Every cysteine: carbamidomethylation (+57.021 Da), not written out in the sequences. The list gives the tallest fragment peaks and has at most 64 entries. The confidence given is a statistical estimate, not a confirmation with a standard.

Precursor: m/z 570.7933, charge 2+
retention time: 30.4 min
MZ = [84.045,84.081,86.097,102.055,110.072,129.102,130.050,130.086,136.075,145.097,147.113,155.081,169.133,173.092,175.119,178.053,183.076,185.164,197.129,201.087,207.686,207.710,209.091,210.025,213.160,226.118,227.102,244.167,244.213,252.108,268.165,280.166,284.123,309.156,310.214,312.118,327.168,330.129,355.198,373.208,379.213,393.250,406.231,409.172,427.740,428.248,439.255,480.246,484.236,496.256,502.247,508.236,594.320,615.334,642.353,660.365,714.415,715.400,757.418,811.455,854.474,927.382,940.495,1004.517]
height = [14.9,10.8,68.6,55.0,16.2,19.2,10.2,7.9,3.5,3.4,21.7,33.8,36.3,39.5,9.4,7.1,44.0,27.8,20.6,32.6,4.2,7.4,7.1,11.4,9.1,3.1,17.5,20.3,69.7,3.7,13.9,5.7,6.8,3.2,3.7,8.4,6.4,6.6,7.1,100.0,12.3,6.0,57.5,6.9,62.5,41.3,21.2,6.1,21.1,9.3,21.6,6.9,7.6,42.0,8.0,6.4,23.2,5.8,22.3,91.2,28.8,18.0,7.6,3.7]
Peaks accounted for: 147.113 [y(1)], 373.208 [y(3)], 502.247 [y(4)], 615.334 [y(5)], 811.455 [y(7)], 406.231 [y(7)²⁺], 940.495 [y(8)], 201.087 [b(2)], 330.129 [b(3)], 129.102 [y(1)-H2O], 130.086 [y(1)-NH3], 355.198 [y(3)-H2O], 484.236 [y(4)-H2O], 183.076 [b(2)-H2O], 312.118 [b(3)-H2O], 409.172 [b(4)-H2O], 508.236 [b(5)-H2O], 102.055 [a(1)], 173.092 [a(2)], 169.133 [PV-CO internal], 185.164 [VL-CO internal], 197.129 [PV internal], 209.091 [EP-H2O internal], 213.160 [VL internal], 227.102 [EP internal], 310.214 [PVL internal], 439.255 [EPVL internal], 84.045 [immonium E-H2O], 84.081 [immonium K-NH3], 86.097 [immonium L/I]
Sequence: EAEPVLEPEK
Probability: 0.99
Error: +0.9 ppm; Backbone bonds with an ion: 6 of 9

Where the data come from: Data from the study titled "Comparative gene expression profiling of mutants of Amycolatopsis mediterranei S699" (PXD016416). Origin (species): Amycolatopsis mediterranei S699. The sample: material: cells. The digesting enzyme was trypsin. The mass spectrometer used for acquisition was Q Exactive.